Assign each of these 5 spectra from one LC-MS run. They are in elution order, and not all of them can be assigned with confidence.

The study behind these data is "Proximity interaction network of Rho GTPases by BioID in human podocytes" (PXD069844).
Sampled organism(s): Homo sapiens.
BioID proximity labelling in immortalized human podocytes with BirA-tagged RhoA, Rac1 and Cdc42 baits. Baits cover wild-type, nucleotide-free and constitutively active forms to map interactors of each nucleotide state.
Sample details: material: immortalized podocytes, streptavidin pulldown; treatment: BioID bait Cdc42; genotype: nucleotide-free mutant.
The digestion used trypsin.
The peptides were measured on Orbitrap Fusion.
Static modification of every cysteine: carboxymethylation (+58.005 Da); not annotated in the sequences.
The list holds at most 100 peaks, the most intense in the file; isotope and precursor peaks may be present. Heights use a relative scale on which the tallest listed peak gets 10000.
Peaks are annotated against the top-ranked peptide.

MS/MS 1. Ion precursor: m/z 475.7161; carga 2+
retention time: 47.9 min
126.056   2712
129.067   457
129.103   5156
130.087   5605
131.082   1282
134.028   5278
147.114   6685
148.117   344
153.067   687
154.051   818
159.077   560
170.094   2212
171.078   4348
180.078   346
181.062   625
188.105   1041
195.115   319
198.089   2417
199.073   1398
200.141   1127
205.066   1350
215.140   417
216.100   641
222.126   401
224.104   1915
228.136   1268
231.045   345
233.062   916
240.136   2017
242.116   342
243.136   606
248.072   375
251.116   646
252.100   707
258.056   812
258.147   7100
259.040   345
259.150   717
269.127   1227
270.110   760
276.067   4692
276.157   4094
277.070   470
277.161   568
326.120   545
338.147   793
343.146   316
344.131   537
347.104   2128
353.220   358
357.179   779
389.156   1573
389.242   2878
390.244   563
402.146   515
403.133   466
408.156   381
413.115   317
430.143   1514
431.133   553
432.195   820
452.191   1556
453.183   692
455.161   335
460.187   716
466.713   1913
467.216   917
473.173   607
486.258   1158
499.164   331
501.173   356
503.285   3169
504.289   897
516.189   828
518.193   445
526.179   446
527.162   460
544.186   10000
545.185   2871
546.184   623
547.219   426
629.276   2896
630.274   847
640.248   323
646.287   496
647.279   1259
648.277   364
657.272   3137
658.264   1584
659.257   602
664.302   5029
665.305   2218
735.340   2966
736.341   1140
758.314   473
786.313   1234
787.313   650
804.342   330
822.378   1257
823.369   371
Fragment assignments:
y(1) 147.114
y(2) 276.157
y(3) 389.242
y(4) 503.285
y(5) 664.302
y(6) 735.340
y(7) 822.378
b(2) 216.100
y(1)-H2O 129.103
y(1)-NH3 130.087
y(2)-H2O 258.147
y(4)-NH3 486.258
y(5)-H2O 646.287
y(5)-NH3 647.279
b(2)-H2O 198.089
b(2)-NH3 199.073
b(3)-H2O 269.127
b(3)-NH3 270.110
b(4)-H2O 430.143
b(5)-H2O 544.186
b(6)-H2O 657.272
b(7)-H2O 786.313
a(2) 188.105
precursor-H2O 2+ 466.713
SA-CO internal 131.082
SA internal 159.077
NL-CO internal 200.141
AC-CO internal 205.066
LE-CO internal 215.140
NL internal 228.136
AC internal 233.062
LE internal 243.136
CN-CO internal 248.072
CN internal 276.067
ACN internal 347.104
NLE internal 357.179
ACNL internal 460.187
CNLE internal 518.193
y(1) iso1 148.117
y(2)-H2O iso1 259.150
CN internal iso1 277.070
y(2) iso1 277.161
y(3) iso1 390.244
precursor-H2O 2+ iso1 467.216
y(4) iso1 504.289
b(5)-H2O iso1 545.185
b(5)-H2O iso2 546.184
y(5)-NH3 iso1 648.277
y(5) iso1 665.305
y(6) iso1 736.341
b(7)-H2O iso1 787.313
Best match: QSACNLEK (99%)
Mods: only the fixed ones
Cleavages seen: 7 of 7
Source protein: Myosin-9 (MYH9, P35579)

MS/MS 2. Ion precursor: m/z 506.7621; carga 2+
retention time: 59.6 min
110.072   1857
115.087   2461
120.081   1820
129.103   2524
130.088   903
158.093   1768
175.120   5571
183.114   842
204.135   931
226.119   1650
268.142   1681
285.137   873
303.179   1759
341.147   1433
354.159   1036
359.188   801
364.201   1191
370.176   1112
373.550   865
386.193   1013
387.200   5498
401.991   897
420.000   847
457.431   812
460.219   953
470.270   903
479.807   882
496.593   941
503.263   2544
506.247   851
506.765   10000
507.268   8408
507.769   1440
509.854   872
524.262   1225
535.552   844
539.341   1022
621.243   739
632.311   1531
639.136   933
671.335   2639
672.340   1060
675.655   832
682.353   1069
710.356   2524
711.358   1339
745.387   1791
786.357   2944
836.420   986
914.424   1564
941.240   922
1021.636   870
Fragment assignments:
y(1) 175.120
y(3) 303.179
y(5) 503.263
y(7) 745.387
b(2) 268.142
b(6) 710.356
y(1)-NH3 158.093
b(3)-NH3 364.201
a(6) 682.353
precursor 2+ 506.765
precursor 2+ iso1 507.268
precursor 2+ iso2 507.769
b(6) iso1 711.358
Best match: (pyro)-QRLEAEAGR (99%)
Mods: cyclisation to pyroglutamate on the N-terminus
Cleavages seen: 4 of 8
Source protein: Plectin (PLEC, Q15149)

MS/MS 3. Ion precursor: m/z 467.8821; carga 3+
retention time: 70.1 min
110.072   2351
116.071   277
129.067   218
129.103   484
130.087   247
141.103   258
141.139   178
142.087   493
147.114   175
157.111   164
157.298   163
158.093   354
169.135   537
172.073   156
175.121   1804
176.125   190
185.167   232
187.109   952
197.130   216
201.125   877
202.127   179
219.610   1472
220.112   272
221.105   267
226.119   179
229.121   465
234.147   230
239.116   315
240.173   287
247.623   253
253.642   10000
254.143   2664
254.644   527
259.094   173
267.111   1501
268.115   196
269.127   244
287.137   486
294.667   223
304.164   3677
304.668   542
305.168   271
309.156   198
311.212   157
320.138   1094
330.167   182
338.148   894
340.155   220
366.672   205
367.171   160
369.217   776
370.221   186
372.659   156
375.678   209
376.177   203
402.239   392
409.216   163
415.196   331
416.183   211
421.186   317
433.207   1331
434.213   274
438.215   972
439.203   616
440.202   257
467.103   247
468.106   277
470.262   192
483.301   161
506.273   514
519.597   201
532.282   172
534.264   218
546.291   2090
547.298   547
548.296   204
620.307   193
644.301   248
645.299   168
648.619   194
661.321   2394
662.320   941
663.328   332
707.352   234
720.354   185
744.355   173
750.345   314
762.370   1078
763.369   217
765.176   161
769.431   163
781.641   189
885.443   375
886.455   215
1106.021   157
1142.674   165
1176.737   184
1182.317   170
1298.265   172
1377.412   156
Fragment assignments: none made
Best match: no confident match

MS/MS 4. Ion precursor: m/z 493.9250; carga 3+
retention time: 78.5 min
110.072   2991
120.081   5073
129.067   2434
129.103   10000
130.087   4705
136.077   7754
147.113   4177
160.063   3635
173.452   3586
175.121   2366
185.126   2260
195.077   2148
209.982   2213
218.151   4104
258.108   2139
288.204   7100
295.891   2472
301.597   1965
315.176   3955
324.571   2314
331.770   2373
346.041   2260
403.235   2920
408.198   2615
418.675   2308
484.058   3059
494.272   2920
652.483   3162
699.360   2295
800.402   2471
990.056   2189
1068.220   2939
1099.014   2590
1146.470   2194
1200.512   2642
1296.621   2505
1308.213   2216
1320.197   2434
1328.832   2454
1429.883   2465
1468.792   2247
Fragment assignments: none made
Best match: no confident match

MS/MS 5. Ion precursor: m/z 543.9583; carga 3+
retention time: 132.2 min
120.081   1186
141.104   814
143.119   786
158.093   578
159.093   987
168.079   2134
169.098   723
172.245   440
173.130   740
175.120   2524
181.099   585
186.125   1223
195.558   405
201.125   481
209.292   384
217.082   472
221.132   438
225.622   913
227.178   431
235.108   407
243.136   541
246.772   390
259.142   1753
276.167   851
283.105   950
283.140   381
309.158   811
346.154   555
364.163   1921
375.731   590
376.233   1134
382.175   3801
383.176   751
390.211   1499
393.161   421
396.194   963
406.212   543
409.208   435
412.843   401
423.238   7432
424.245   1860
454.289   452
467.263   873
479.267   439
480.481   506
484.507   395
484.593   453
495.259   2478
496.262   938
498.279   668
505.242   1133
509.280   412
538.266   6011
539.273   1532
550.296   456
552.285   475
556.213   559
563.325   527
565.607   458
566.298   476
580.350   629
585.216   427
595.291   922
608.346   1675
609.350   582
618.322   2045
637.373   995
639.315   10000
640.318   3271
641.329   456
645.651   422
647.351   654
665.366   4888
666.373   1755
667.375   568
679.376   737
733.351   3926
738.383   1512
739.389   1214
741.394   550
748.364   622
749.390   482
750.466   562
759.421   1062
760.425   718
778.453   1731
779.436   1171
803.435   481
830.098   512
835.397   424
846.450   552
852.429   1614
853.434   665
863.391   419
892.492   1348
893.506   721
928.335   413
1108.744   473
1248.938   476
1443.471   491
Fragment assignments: none made
Best match: unassigned